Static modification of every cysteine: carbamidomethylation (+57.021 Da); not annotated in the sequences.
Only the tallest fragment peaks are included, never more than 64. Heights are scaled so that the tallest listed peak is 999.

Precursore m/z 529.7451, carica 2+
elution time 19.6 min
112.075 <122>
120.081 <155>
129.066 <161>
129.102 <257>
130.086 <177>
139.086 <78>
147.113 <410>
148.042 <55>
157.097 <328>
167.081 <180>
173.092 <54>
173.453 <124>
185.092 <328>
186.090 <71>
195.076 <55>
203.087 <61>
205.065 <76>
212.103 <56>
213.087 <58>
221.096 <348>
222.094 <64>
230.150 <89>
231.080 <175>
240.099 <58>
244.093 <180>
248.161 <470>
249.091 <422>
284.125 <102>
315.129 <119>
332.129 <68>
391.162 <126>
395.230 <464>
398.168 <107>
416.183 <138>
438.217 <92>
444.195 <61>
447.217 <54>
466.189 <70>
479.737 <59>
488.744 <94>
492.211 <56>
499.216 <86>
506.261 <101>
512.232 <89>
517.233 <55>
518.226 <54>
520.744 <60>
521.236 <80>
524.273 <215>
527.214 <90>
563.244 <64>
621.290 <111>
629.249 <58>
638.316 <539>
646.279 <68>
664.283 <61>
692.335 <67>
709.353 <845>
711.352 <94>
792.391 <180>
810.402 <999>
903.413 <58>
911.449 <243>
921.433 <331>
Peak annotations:
147.113 y1
248.161 y2
395.230 y3
524.273 y4
638.316 y5
709.353 y6
810.402 y7
911.449 y8
249.091 b2
129.102 y1-H2O
130.086 y1-NH3
230.150 y2-H2O
506.261 y4-H2O
621.290 y5-NH3
792.391 y7-H2O
185.092 b2-CH4SO
231.080 b2-H2O
332.129 b3-H2O
221.096 a2
520.744 precursor-H2O^2+
521.236 precursor-NH3^2+
173.092 internal TA
244.093 internal NE
315.129 internal ANE
391.162 internal NEF
492.211 internal NEFT
120.081 imm. F
Rank 1: M(ox)TTANEFTK
Certainty: 0.99
Modifications: oxidation on M1 | Calculated mass: 1057.4750 Da | Share of listed intensity explained: 68% | Protein: phosphoenolpyruvate--glycerone phosphotransferase (dhaK, D5RCT7) | Protein's organism: Fusobacterium nucleatum | Measured neutral mass: 1057.476 Da

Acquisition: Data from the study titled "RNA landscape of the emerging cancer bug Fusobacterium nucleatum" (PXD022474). The analysed material came from Fusobacterium nucleatum subsp. nucleatum ATCC 23726. Recorded for this sample: strain: ATCC 23726. Digestion: trypsin. Spectra from Orbitrap Fusion, fragmentation method HCD.